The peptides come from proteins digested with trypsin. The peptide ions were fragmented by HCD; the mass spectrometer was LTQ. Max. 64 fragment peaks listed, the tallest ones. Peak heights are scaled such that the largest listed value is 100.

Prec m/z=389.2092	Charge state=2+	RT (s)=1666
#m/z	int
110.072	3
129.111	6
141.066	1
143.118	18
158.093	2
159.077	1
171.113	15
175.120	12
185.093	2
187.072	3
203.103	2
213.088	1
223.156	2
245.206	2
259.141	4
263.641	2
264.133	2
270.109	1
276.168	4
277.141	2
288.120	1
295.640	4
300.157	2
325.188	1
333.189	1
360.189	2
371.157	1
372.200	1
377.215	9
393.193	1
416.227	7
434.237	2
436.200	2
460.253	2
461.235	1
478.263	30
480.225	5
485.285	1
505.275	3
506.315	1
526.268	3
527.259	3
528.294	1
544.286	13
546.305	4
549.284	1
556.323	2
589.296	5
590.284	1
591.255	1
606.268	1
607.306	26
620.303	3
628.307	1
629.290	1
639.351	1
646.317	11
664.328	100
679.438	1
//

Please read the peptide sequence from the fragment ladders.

A precursor at m/z 389.2092 with charge 2+ means a neutral mass of 776.404 Da.

Here is the y series, read from the C-terminus and starting from water plus a proton (19.018):
y1 175.120: +156.102 = R
y2 276.168: +101.048 = T
y3 377.215: +101.047 = T
y4 478.263: +101.048 = T
y5 607.306: +129.043 = E
y6 664.328: +57.022 = G
Last y -> MH+ (whole peptide): 113.08 = L/I

Here is the b series, read from the N-terminus and starting from a proton (1.007):
b2 171.113: +170.106 = a gap, perhaps A + V, or G + L/I
b3 300.157: +129.044 = E

The peptide that matches is LGETTTR, with a calculated mass of 776.403 Da. The masses do not tell L from I, so that choice is not read from the ladders.

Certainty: 99%
Assigned peaks:
664.33	y6
478.26	y4
607.31	y5
143.12	a2
171.11	b2
175.12	y1
646.32	y6-H2O
377.22	y3
589.30	y5-H2O
276.17	y2
295.64	y5-NH3++
259.14	y2-NH3
187.07	internal GE
203.10	internal TT
158.09	y1-NH3
360.19	y3-NH3
185.09	internal TT-H2O
460.25	y4-H2O
300.16	b3
288.12	internal GET
159.08	internal GE-CO
461.24	y4-NH3
590.28	y5-NH3
270.11	internal GET-H2O